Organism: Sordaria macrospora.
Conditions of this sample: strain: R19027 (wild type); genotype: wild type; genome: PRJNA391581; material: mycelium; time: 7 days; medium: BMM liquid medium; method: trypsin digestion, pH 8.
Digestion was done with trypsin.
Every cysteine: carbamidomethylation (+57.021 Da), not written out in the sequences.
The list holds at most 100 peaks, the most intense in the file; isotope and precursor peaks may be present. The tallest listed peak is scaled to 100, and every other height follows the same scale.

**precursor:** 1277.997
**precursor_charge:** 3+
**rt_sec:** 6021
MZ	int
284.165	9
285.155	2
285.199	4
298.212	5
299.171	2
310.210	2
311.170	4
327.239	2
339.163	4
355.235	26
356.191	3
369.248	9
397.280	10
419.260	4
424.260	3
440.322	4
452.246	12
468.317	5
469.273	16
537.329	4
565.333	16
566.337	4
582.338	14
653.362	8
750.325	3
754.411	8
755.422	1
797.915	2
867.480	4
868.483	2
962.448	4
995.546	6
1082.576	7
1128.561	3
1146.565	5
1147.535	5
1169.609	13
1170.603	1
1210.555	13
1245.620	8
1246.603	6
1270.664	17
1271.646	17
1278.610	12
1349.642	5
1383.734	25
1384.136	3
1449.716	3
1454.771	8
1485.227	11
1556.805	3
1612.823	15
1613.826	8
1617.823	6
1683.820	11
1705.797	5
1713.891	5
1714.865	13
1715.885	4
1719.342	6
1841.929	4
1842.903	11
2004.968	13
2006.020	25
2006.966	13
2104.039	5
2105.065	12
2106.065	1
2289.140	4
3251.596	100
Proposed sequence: VAIIANPSVASLYEDALVYETGTAITSSGALTAYSGKK
Confidence: strong, 90%
Next best: none in contention
Chemical formula: C171H275N41O58
Explained intensity: 38%
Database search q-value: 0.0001
Protein's organism: Sordaria macrospora
Observed mass: 3830.969 Da
Assignments:
| m/z | ion |
|---|---|
| 2006.020 | y(20) |
| 1383.734 | y(14) |
| 1270.664 | y(13) |
| 565.333 | b(6)-NH3 |
| 1612.823 | y(17) |
| 1169.609 | y(12) |
| 2105.065 | y(21) |
| 1842.903 | y(19) |
| 397.280 | b(4) |
| 369.248 | internal AIIA |
| 1454.771 | y(15) |
| 754.411 | y(7) |
| 653.362 | y(6) |
| 1613.826 | y(17) M+1 |
| 1082.576 | y(11) |
| 995.546 | y(10) |
| 298.212 | internal AII |
| 1713.891 | y(18) |
| 468.317 | b(5) |
| 419.260 | y(4) |
| 867.480 | y(8) |
| 566.337 | b(6)-NH3 M+1 |
| 2289.140 | y(23) |
| 440.322 | a(5) |
| 797.915 | y(17)-H2O++ |
| 299.171 | internal IAN |
| 868.483 | y(8) M+1 |
| 1170.603 | y(12) M+1 |
| 2106.065 | y(21) M+1 |